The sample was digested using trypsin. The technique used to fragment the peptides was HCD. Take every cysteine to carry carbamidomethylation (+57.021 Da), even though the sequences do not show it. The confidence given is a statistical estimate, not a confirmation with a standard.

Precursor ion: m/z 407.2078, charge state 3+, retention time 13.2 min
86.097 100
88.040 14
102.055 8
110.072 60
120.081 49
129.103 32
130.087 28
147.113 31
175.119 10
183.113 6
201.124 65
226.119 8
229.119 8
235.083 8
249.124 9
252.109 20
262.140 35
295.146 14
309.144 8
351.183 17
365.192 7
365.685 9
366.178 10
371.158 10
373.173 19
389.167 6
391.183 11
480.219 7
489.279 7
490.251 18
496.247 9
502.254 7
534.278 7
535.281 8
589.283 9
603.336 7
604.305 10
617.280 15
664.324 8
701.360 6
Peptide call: DLHNHLVEDK
Confidence in the match: near certain, 99%
Competing matches: none found
Modifications: none
Monoisotopic mass: 1218.5993 Da
Cleavages seen: 8 of 9
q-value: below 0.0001
Observed mass: 1218.602 Da
What each peak is:
| m/z | ion |
|---|---|
| 86.10 | imm. L/I |
| 88.04 | a1+ |
| 102.06 | imm. E |
| 110.07 | imm. H |
| 129.10 | y1-H2O+ |
| 130.09 | y1-NH3+ |
| 147.11 | y1+ |
| 201.12 | a2+ |
| 229.12 | b2+ |
| 252.11 | int HN |
| 262.14 | y2+ |
| 309.14 | b5++ |
| 365.19 | int LHN |
| 365.69 | b6++ |
| 366.18 | b3+ |
| 373.17 | y3-H2O+ |
| 389.17 | int HNH |
| 391.18 | y3+ |
| 480.22 | b4+ |
| 490.25 | y4+ |
| 496.25 | y8++ |
| 502.25 | int LHNH |
| 589.28 | a5+ |
| 603.34 | y5+ |
| 617.28 | b5+ |